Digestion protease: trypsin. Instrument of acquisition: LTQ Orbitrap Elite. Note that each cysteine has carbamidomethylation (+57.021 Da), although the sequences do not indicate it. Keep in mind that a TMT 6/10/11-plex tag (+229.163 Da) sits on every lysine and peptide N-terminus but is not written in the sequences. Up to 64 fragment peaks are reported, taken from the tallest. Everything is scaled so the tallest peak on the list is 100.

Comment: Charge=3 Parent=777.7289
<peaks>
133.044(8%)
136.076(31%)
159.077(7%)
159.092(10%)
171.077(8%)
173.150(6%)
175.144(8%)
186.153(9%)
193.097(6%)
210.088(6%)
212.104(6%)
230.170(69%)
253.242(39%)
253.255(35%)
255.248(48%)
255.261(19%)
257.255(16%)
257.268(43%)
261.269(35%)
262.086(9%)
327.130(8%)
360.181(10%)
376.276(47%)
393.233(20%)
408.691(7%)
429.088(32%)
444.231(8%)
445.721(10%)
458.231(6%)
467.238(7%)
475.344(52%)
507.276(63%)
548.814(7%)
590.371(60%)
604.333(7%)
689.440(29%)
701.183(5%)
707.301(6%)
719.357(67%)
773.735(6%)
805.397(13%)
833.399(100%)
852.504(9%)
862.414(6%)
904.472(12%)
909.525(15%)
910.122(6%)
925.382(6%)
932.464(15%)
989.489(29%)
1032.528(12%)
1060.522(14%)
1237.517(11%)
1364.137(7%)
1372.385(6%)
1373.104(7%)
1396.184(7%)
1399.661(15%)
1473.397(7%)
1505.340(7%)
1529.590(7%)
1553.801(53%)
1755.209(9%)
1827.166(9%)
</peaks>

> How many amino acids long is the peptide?
Number of residues: 17.

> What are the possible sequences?
YNPDNVGATCTGYVDVK - 99%

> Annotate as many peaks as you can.
133.04 imm C(cam), 136.08 imm Y, 159.08 int. TG, 212.10 int. NP, 230.17 tag ion, 262.09 int. TC, 327.13 int. NPD, 376.28 y1, 393.23 b1, 475.34 y2, 507.28 b2, 590.37 y3, 604.33 b3, 689.44 y4, 719.36 b4, 833.40 b5, 852.50 y5, 904.47 a6, 909.53 y6, 932.46 b6, 989.49 b7, 1032.53 a8, 1060.52 b8